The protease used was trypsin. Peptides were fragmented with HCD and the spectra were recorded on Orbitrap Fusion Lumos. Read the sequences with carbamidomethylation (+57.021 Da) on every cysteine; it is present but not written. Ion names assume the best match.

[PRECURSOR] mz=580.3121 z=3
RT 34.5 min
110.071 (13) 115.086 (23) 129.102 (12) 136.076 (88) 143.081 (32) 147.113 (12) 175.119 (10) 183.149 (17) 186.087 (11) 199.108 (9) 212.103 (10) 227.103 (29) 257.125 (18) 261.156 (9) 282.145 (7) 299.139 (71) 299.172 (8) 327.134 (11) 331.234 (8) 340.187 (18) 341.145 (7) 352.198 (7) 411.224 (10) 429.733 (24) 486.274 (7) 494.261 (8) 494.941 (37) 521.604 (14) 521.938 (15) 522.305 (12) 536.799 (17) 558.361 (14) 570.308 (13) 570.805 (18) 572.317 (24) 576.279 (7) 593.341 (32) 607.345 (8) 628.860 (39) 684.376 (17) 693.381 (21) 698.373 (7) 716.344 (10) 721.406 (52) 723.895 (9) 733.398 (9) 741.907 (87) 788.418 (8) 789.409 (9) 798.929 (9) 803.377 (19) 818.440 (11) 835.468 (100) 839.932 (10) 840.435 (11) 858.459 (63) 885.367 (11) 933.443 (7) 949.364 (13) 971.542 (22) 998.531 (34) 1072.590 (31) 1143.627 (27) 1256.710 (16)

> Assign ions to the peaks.
175.119 y1, 522.305 y4, 593.341 y5, 721.406 y6, 858.459 y7, 429.733 y7^2, 971.542 y8, 486.274 y8^2, 1072.590 y9, 536.799 y9^2, 1143.627 y10, 572.317 y10^2, 1256.710 y11, 628.860 y11^2, 693.381 y12^2, 741.907 y13^2, 494.941 y13^3, 798.929 y14^2, 143.081 b2, 257.125 b3, 352.198 y6-18^2, 684.376 y12-18^2, 733.398 y13-17^2, 115.086 a2, 186.087 AN internal, 199.108 PE-28 internal, 212.103 NP internal, 227.103 PE internal, 340.187 PEL internal, 341.145 NPE internal, 411.224 PELA internal, 110.071 imm(H)

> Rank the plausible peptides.
AANPELATLHQATVFR
Reliability: 99%
Runners-up: none close
Probably mixed in: YYNYNLALK/2 at m/z 581.30, with 147.113 y1, 327.134 b2, 331.234 y3, 558.361 y5, 835.468 y7, 998.531 y8